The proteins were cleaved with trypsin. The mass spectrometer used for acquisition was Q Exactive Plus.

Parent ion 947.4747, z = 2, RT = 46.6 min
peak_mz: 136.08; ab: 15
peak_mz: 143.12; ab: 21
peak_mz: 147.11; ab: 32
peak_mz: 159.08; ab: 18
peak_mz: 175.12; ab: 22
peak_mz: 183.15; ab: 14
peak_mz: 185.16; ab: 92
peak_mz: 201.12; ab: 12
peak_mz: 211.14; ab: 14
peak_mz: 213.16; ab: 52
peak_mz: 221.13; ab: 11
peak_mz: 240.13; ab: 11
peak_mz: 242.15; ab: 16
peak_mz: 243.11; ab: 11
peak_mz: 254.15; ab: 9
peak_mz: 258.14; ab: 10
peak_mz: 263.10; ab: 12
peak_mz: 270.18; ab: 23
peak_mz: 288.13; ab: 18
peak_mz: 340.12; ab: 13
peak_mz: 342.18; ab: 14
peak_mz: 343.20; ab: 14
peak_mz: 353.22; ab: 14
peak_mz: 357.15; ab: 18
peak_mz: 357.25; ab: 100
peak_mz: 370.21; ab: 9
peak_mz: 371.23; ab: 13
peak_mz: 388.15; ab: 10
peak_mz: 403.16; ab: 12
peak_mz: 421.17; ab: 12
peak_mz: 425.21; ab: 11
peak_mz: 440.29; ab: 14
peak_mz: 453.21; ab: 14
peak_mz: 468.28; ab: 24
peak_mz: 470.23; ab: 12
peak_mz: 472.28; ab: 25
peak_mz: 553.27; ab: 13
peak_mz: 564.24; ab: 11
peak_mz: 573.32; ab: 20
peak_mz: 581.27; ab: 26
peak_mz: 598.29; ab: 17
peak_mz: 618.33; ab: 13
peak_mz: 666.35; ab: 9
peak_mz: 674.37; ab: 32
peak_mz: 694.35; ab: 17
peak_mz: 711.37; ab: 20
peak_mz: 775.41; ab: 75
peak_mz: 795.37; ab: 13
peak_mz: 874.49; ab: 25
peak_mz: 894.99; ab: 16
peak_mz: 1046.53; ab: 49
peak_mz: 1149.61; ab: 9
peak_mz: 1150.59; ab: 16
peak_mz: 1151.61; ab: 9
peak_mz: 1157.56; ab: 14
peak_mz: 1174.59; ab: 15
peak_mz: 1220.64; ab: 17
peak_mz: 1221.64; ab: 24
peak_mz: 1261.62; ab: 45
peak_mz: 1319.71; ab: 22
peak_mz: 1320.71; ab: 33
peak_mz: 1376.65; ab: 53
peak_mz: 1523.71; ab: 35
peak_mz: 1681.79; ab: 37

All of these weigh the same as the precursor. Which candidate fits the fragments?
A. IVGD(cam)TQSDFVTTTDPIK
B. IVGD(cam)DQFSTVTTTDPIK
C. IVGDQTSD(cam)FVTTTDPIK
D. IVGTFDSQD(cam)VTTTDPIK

IVGTFDSQD(cam)VTTTDPIK, candidate D. Matches among the b and y ions: 10 for A, 10 for B, 10 for C and 16 for D.

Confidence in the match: 0.90
Annotation: 147.11 y1, 357.25 y3, 472.28 y4, 573.32 y5, 674.37 y6, 775.41 y7, 874.49 y8, 1046.53 y9, 1174.59 y10, 1261.62 y11, 1376.65 y12, 1523.71 y13, 1681.79 y15, 213.16 b2, 270.18 b3, 371.23 b4, 1157.56 y10-17, 353.22 b4-18, 185.16 a2, 159.08 int. GT, 183.15 int. PI-28, 201.12 int. VT, 211.14 int. PI, 240.13 int. VGT-18, 258.14 int. VGT, 263.10 int. FD, 388.15 int. SQD(cam), 421.17 int. GTFD